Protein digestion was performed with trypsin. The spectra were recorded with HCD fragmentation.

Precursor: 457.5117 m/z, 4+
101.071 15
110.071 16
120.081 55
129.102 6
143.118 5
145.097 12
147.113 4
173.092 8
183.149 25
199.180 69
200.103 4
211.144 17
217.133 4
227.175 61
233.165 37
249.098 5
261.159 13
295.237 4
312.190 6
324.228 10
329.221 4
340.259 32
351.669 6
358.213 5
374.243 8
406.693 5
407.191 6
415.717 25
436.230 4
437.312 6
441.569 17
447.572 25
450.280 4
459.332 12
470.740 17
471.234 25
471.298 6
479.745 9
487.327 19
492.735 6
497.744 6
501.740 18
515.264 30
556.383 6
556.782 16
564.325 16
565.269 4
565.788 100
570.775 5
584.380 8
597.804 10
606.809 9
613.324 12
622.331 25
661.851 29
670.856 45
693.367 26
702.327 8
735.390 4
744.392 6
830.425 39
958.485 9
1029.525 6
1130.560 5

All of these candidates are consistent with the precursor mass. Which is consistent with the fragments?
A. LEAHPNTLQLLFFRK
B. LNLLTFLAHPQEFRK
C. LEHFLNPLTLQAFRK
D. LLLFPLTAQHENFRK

(D)
Totals of matched b and y ions: 2 for A, 2 for B, 4 for C and 20 for D.

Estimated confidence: 99%
Fragment matches: 147.113 is y1 +K, 450.280 is y3 +FR, 564.325 is y4 +N, 693.367 is y5 +E, 830.425 is y6 +H, 415.717 is y6²⁺, 958.485 is y7 +Q, 479.745 is y7²⁺, 1029.525 is y8 +A, 515.264 is y8²⁺, 1130.560 is y9 +T, 565.788 is y9²⁺, 622.331 is y10²⁺ +L, 670.856 is y11²⁺ +P, 447.572 is y11³⁺, 744.392 is y12²⁺ +F, 227.175 is b2 +LL, 340.259 is b3 +L, 487.327 is b4 +F, 584.380 is b5 +P, 129.102 is y1-H2O, 217.133 is y3-NH3²⁺, 470.740 is y7-H2O²⁺, 471.234 is y7-NH3²⁺, 556.782 is y9-H2O²⁺, 613.324 is y10-H2O²⁺, 661.851 is y11-H2O²⁺, 735.390 is y12-H2O²⁺, 199.180 is a2, 459.332 is a4, 556.383 is a5, 145.097 is internal TA-CO, 173.092 is internal TA, 183.149 is internal PL-CO, 200.103 is internal AQ, 211.144 is internal PL, 233.165 is internal LF-CO, 261.159 is internal LF, 312.190 is internal PLT, 358.213 is internal LFP, 374.243 is internal LLF, 471.298 is internal LLFP, 101.071 is immonium Q, 110.071 is immonium H, 120.081 is immonium F